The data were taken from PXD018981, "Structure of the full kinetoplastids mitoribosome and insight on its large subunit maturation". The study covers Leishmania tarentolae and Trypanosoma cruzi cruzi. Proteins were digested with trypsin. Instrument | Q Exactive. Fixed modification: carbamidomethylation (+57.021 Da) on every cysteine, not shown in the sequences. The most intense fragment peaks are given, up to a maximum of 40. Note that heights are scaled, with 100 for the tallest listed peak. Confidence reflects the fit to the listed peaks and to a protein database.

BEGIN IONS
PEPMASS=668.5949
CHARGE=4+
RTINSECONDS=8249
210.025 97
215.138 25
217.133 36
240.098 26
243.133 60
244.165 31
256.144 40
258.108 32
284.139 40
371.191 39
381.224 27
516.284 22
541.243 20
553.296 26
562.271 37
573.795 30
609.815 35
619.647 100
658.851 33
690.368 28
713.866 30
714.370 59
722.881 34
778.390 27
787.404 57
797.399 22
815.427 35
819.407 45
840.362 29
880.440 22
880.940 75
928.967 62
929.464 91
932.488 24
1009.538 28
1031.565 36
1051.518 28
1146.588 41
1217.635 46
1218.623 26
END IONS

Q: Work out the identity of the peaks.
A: y4 (562.271) | y5 (690.368) | y6 (819.407) | y7 (932.488) | y8 (1031.565) | y8(2+) (516.284) | y9 (1146.588) | y9(2+) (573.795) | y10 (1217.635) | y11(2+) (658.851) | y12(2+) (722.881) | y13(2+) (787.404) | y14(2+) (880.440) | y15(2+) (928.967) | y15(3+) (619.647) | b2 (243.133) | b3 (371.191) | b7 (815.427) | y12-18(2+) (713.866) | y12-17(2+) (714.370) | y13-18(2+) (778.390) | b5-18 (553.296) | a2 (215.138) | int(EQ-18) (240.098) | int(PW-28) (256.144) | int(EQ) (258.108) | int(PW) (284.139) | int(PWEQ) (541.243) | y15(2+) iso1 (929.464)

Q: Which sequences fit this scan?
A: LEQLSPFPWEQVADVLEKYHSR, probability 99%

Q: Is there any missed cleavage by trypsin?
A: Number missed: 1, directly after K18.